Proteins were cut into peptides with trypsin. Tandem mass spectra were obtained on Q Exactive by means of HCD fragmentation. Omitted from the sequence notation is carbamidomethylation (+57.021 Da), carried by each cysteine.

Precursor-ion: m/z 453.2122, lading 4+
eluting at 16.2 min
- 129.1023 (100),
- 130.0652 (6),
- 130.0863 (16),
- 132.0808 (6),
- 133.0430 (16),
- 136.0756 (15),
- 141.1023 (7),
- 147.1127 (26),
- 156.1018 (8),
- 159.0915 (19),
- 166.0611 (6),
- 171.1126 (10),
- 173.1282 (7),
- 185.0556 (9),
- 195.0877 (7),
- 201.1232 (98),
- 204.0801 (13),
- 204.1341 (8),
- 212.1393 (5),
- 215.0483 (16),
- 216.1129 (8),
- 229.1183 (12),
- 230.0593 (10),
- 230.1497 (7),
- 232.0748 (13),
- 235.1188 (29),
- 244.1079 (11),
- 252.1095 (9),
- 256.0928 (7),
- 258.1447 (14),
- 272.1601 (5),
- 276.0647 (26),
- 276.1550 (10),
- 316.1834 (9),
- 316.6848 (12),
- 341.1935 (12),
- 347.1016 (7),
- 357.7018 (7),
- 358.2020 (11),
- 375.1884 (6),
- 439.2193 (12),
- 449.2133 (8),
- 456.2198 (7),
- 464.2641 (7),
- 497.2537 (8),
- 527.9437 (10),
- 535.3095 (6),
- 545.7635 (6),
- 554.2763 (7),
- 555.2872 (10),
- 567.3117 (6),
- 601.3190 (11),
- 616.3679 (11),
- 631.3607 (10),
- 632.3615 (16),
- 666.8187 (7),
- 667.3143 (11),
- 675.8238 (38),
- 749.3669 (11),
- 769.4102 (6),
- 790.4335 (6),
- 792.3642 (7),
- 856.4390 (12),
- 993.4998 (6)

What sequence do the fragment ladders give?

The precursor's neutral mass is 1808.820 Da, given m/z 453.2122 and charge 4+.

Beginning at water plus a proton (19.018), read the y ions from the C-terminus:
y1 147.1127: +128.0949 = K
y2 276.1550: +129.0423 = E
y3 439.2193: +163.0643 = Y
y4 567.3117: +128.0924 = K
y6 769.4102: +202.0985 = perhaps T + T
y7 856.4390: +87.0288 = S
y8 993.4998: +137.0608 = H
From the last y ion to the whole peptide (MH+): 816.33 = a gap that this step does not resolve

b series read N-terminus first; origin at a proton (1.007):
b2 232.0748: +231.0675 = a gap (could be A + C(+57.02), in either order)
b3 347.1016: +115.0268 = D

From b 347.1016, y 993.4998 and the neutral mass: 470.23 = a gap that this step does not resolve

From these steps alone: {231.0675}D{470.23}HS{202.0985}KYEK.

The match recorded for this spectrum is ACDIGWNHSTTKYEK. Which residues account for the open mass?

Gap 231.0675 -> AC[Carbamidomethyl] (231.068)
Gap 470.23 -> IGWN (470.228)
Gap 202.0985 -> TT (202.095)
The peptide's calculated mass is 1808.815 Da.

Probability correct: 99%
Explained peaks:
- 147.1127: y1 +K
- 276.1550: y2 +E
- 439.2193: y3 +Y
- 567.3117: y4 +K
- 769.4102: y6 +TT
- 856.4390: y7 +S
- 993.4998: y8 +H
- 497.2537: y8 2+
- 554.2763: y9 2+ +N
- 675.8238: y11 2+ +GW
- 232.0748: b2 +AC
- 347.1016: b3 +D
- 129.1023: y1-H2O
- 130.0863: y1-NH3
- 258.1447: y2-H2O
- 545.7635: y9-NH3 2+
- 666.8187: y11-H2O 2+
- 667.3143: y11-NH3 2+
- 204.0801: a2
- 133.0430: imm C(cam)
- 136.0756: imm Y
- 159.0915: imm W